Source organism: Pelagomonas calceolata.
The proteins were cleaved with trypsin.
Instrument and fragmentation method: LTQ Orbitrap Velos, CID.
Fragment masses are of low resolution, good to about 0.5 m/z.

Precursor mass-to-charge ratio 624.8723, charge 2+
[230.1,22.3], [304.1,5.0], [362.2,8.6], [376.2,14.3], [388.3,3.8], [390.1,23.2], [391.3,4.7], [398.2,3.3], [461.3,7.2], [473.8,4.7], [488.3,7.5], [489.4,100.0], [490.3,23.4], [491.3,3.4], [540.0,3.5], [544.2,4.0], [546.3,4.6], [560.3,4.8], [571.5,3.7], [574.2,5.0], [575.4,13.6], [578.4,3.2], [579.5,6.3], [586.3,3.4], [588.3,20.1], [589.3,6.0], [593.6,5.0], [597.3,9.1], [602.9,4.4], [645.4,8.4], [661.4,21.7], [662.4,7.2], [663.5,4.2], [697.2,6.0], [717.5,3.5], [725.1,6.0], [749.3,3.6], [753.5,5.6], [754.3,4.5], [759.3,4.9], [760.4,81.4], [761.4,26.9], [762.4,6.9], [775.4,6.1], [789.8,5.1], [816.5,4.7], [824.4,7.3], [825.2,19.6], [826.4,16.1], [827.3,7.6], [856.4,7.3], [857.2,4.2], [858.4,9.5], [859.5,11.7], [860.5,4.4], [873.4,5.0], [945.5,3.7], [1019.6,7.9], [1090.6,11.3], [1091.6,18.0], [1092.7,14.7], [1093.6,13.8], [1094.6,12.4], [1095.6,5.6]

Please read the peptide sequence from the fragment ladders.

The precursor at m/z 624.8723, charge 2+, has a neutral mass of 1247.730 Da.

y series, read from the C-terminus, starting from water plus a proton (19.018):
y1 376.2: +357.2 = K(+229.16)
y2 489.4: +113.2 = L/I
y4 661.4: +172.0 = a gap consistent with A + T, or D + G
y6 859.5: +198.1 = a gap consistent with P + T, or V + V
Mass difference, last y ion to MH+: 389.2 = C(+57.02) with the terminal +229.16

b ladder from the N-terminus, baseline proton = 1.007:
b1 390.1: +389.1 = C(+57.02) with the terminal +229.16
b3 588.3: +198.2 = a gap consistent with P + T, or V + V
b4 645.4: +57.1 = G
b6 873.4: +228.0 = a gap consistent with D + L/I, or E + V, or M + P, or N + N
Mass difference, last b ion to MH+ minus H2O: 357.3 = K(+229.16)

Across the two ladders, b 645.4 to the complement of y 489.4: 114.9 = D

These steps get as far as (tmt)-C(cam)[198.2 Da]GDLK(tmt), leaving the gaps open. L is written for L/I.

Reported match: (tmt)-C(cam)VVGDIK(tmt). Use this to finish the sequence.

198.2: VV, 198.137 by calculation
The peptide's calculated mass is 1247.731 Da.

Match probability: 0.99
Peak identities: a1 362.2; y1 376.2; b1 390.1; b1 13C 391.3; a2 461.3; y2 489.4; y2 13C 490.3; a3 560.3; y3-H2O 586.3; b3 588.3; b3 13C 589.3; b4 645.4; y4 661.4; y4 13C 662.4; y5 or b5 760.4; y6 859.5; y6 13C 860.5; b6 873.4